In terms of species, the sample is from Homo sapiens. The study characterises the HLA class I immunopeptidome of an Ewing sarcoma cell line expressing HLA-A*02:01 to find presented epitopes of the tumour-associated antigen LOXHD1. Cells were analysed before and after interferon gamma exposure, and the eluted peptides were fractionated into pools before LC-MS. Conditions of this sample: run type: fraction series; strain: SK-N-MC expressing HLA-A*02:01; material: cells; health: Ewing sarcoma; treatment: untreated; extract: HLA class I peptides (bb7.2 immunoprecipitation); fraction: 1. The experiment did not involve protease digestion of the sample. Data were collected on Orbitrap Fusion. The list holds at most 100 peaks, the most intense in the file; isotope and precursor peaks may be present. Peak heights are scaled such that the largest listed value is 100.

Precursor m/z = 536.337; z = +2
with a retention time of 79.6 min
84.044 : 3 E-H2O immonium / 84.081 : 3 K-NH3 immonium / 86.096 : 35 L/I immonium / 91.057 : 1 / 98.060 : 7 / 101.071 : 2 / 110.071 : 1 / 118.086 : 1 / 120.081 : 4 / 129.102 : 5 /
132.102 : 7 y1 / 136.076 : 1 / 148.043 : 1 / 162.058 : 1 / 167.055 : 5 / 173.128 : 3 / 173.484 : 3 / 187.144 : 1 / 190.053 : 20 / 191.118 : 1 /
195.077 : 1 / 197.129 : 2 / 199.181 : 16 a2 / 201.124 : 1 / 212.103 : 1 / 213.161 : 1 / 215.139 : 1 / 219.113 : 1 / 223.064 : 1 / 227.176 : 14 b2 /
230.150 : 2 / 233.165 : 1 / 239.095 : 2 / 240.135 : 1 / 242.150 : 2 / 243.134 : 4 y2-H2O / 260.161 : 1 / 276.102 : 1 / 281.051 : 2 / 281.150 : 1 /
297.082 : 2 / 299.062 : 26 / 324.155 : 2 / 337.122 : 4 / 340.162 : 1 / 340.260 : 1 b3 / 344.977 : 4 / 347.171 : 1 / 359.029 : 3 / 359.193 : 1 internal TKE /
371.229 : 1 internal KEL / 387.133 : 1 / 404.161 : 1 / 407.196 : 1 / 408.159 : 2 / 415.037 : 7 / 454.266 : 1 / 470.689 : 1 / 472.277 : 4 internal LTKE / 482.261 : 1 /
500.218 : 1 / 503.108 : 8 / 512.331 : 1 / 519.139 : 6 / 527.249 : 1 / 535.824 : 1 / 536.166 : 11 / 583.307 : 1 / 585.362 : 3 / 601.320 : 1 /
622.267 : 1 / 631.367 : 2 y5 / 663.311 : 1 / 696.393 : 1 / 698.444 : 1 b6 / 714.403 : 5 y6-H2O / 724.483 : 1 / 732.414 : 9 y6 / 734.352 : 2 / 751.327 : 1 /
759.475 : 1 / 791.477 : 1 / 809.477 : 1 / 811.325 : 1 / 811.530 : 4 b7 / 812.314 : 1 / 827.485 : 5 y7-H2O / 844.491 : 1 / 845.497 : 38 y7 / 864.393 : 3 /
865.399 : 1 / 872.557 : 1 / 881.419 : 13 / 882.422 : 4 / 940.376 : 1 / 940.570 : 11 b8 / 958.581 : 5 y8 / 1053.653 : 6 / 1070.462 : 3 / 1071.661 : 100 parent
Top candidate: ILLTKELEL
Match probability: 0.99
Modifications: none; Explained intensity: 56%; Cleavages seen: 7 of 8; Source protein: GTP-binding protein 10 (GTPBP10, A4D1E9); Location: 255-263; Organism: Homo sapiens; Neutral mass: 1070.659 Da; Stretches of unproven order: K5-E6